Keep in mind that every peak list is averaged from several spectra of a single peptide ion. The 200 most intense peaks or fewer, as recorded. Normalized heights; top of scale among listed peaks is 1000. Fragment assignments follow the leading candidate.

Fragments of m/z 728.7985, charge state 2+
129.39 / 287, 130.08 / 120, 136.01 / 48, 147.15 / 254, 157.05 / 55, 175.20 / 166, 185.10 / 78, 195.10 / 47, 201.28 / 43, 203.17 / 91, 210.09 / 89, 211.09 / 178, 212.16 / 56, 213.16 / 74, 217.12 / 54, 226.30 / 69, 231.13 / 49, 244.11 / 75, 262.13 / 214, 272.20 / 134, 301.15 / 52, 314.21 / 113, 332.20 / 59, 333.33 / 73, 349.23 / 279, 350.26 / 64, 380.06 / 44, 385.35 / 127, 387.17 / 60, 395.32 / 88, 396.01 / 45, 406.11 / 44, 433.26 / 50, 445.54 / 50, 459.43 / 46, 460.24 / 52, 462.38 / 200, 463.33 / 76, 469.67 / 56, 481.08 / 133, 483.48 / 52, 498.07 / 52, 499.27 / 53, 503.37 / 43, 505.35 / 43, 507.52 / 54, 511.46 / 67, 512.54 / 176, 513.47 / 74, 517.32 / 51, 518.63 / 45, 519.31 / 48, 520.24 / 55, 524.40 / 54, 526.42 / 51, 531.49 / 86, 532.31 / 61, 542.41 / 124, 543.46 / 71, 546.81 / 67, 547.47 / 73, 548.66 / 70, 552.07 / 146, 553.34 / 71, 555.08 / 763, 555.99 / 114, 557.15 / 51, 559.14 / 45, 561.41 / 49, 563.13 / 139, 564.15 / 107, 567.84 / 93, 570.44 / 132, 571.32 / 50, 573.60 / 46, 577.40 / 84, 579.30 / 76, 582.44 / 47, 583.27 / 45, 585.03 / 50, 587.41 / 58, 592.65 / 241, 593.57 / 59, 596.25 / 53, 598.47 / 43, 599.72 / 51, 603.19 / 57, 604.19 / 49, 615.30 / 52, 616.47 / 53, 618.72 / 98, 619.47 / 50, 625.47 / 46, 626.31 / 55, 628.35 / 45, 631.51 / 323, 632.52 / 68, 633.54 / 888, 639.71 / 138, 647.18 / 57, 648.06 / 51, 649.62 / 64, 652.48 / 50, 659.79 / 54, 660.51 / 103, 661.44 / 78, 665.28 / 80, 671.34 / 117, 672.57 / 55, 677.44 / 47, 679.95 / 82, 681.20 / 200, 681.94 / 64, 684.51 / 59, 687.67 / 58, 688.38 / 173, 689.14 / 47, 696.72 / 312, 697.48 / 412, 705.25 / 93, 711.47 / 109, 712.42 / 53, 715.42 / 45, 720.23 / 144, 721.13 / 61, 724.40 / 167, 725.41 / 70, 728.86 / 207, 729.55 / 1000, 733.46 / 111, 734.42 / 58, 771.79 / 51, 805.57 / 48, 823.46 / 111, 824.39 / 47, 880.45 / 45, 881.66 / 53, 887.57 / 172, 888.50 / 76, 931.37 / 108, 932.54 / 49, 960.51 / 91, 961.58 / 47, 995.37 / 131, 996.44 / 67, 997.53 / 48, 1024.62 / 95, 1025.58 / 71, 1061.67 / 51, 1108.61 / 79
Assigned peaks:
147.15: y1
262.13: y2
349.23: y3
462.38: y4
577.40: y5
724.40: y6
887.57: y7
1024.62: y8
671.34: y11 2+
203.17: b2
433.26: b4
733.46: b6
880.45: b7
995.37: b8
555.08: b9 2+
185.10: b2-H2O
314.21: b3-H2O
715.42: b6-H2O
175.20: a2
350.26: y3 M+1
463.33: y4 M+1
725.41: y6 M+1
734.42: b6 M+1
888.50: y7 M+1
996.44: b8 M+1
1025.58: y8 M+1
Proposed sequence: DSETHYM[+15.9949]DISDK (confidence 99%)
Monoisotopic mass: 1455.5824 Da; Cleavages seen: 10 of 11; Residues the ladder does not order: E3-T4

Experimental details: The material is from Zea mays. Method used for fragmentation: HCD. Fragment m/z values are accurate only to about 0.5.